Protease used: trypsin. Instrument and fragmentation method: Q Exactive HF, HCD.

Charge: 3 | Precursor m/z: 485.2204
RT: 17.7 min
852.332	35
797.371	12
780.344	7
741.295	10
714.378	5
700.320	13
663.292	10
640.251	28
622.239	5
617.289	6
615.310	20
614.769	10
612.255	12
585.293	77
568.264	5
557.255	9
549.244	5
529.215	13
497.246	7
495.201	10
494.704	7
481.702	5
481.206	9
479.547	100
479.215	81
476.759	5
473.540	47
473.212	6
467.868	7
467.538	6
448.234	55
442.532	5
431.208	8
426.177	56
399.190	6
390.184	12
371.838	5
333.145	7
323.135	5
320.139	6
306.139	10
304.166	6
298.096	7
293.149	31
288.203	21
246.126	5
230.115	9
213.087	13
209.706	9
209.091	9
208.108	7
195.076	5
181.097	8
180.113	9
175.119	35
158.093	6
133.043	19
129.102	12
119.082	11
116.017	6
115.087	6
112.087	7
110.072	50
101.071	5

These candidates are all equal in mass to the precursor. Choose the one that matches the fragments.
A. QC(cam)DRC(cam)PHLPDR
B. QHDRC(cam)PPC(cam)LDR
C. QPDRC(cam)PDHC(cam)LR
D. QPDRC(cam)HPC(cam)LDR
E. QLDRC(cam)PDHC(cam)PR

Option: C; peptide: QPDRC(cam)PDHC(cam)LR.

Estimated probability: 99%
Peak labels: {"101.071": "a1", "110.072": "imm(H)", "112.087": "imm(R-NH3)", "133.043": "imm(C(cam))", "158.093": "y1-NH3", "175.119": "y1", "208.108": "b2-H2O", "209.091": "b2-NH3", "213.087": "int. PD", "288.203": "y2", "293.149": "y4^2", "298.096": "int. HC(cam)", "320.139": "b5-H2O^2", "323.135": "b3-H2O", "371.838": "y8^3", "390.184": "y6-H2O^2", "399.190": "y6^2", "426.177": "b7-H2O^2", "431.208": "y3-NH3", "442.532": "y10^3", "448.234": "y3", "479.215": "p-H2O^3", "479.547": "p-NH3^3", "494.704": "b8-H2O^2", "495.201": "b8-NH3^2", "497.246": "b4", "529.215": "int. PDRC(cam)", "557.255": "y8^2", "568.264": "y4-NH3", "585.293": "y4", "614.769": "y9^2", "640.251": "b5-NH3", "663.292": "y10^2", "700.320": "y5", "741.295": "int. PDRC(cam)PD", "780.344": "y6-NH3", "797.371": "y6", "852.332": "b7-NH3"}